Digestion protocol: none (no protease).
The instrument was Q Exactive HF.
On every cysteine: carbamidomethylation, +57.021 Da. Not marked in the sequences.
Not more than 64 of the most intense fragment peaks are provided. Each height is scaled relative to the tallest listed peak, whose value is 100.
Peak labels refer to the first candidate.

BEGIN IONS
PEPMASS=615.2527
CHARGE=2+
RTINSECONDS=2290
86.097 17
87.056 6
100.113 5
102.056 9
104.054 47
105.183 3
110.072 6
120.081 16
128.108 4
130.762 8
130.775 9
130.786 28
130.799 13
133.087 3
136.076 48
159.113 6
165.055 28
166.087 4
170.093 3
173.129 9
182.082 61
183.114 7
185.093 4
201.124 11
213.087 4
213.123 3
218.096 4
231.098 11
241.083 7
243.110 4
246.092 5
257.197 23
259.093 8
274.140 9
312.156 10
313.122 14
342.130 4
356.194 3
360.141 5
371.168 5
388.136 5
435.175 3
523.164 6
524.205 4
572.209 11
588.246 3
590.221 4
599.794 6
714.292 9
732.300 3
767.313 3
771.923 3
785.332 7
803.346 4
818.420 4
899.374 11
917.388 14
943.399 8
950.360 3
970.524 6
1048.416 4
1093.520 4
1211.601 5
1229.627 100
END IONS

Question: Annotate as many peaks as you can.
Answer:
ion	m/z
y1 +Y	182.08
y2 +M	313.12
b2 +VT	201.12
b5 +EEE	588.25
b7 +GS	732.30
b8 +A	803.35
b9 +N	917.39
b10 +M	1048.42
b2-H2O	183.11
b3-H2O	312.16
b7-H2O	714.29
b8-H2O	785.33
b9-H2O	899.37
a2	173.13
int(TEE-H2O)	342.13
int(TEE)	360.14
int(EEE)	388.14
immonium N	87.06
immonium E	102.06
immonium M	104.05
immonium Y	136.08

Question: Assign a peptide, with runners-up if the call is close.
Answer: VTEEEGSANMY, 99%

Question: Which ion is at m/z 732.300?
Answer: Assignment for m/z 732.300: b7, i.e. the first 7 residues (VTEEEGS), charge 1+.

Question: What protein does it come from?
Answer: Pseudouridylate synthase PUS7L (PUS7L, Q9H0K6), residues 579 to 589.